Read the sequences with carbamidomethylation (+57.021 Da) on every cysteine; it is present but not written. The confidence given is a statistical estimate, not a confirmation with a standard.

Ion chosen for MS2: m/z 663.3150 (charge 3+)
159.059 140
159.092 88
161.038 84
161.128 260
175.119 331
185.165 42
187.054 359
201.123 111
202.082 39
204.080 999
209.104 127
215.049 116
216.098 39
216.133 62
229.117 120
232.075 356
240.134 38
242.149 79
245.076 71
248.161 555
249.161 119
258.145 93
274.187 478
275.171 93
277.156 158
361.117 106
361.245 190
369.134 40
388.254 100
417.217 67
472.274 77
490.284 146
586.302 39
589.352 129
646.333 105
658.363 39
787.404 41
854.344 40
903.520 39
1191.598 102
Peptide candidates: not identified
Measured neutral mass: 1986.923 Da

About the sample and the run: The sample was taken from Mus musculus. For digestion, trypsin was used. Fragmentation was carried out by HCD, with Q Exactive as the instrument.